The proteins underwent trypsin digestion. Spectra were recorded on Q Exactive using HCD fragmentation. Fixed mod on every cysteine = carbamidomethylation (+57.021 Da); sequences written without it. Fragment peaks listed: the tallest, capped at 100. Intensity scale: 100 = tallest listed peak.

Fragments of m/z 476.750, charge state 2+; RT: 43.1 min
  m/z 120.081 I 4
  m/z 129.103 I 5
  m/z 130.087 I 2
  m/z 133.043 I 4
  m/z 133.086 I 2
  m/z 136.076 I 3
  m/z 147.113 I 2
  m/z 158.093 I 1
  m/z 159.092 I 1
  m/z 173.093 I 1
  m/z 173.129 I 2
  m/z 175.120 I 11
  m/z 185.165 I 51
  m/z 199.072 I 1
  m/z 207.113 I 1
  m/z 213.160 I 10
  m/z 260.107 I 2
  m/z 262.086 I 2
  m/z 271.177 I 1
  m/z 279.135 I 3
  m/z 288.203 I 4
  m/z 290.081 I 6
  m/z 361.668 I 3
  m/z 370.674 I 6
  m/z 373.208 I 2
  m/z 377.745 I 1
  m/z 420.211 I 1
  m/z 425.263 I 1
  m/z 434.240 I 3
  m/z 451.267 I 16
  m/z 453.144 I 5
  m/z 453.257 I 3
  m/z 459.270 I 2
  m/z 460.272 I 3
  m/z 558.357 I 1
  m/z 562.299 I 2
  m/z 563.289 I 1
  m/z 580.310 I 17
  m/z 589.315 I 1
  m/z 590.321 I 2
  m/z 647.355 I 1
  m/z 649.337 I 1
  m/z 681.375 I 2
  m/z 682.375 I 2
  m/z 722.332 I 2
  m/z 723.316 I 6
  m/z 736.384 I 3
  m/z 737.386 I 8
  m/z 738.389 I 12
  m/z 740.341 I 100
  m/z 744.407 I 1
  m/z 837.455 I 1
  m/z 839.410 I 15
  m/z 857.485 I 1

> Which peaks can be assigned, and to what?
y1 (175.120), y2 (288.203), y3 (451.267), y4 (580.310), y5 (740.341), y5 2+ (370.674), y6 (839.410), y6 2+ (420.211), b2 (213.160), y1-NH3 (158.093), y2-NH3 (271.177), y3-NH3 (434.240), y4-H2O (562.299), y4-NH3 (563.289), y5-H2O (722.332), y5-NH3 (723.316), y5-H2O 2+ (361.668), a2 (185.165), int. VC (260.107), int. CE-CO (262.086), int. CE (290.081), int. CEY (453.144), imm(C(cam)) (133.043), imm(Y) (136.076)

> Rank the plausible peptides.
LVCEYLR
Assignment confidence: 0.99

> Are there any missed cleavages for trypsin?
None were missed.

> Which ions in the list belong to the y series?
y1, y2, y3, y4, y5 and y6.

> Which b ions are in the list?
b2.

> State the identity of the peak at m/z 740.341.
m/z: 740.341 | Ion: y5 | Description: the last 5 residues (CEYLR), charge 1+